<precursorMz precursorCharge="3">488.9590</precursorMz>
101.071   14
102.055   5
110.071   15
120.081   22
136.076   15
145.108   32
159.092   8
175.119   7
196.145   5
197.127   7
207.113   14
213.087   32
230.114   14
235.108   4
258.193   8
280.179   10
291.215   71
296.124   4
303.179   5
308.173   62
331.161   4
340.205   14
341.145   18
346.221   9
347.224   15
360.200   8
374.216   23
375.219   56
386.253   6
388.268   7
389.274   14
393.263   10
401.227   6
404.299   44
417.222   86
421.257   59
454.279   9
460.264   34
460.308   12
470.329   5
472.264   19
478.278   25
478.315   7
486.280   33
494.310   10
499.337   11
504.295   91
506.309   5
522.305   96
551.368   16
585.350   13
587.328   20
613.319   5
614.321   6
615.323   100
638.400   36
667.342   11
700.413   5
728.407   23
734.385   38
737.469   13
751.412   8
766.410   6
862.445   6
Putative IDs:
1. [+144.1021]-LGGNEIVSFLK[+144.1021] (very strong)
Molecular formula: C62[13C]6H113N15[15N]2O18
Calculated mass: 1463.8591 Da
Precursor mass error: -2.7 ppm
Share of listed intensity explained: 31%
Bond coverage: 8 of 10
Protein: Dolichol-phosphate mannosyltransferase subunit 1 (Dpm1, O70152)
Species: Mus musculus
Measured neutral mass: 1463.855 Da
Residues whose order the peaks leave open: G2-N4
Explained peaks:
102.055 → Imm-E
120.081 → Imm-F
145.108 → intact tag
258.193 → b1
291.215 → y1
404.299 → y2
486.280 → b4
551.368 → y3
587.328 → a5
615.323 → b5
638.400 → y4
700.413 → a6
728.407 → b6
737.469 → y5

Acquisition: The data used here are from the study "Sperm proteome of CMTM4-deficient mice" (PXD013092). The sample originates from Mus musculus. Conditions of this sample: material: sperm; itraq mix: Cmtm4 knockout and wild type. Peptides were generated by digestion with trypsin. These spectra were measured on Q Exactive.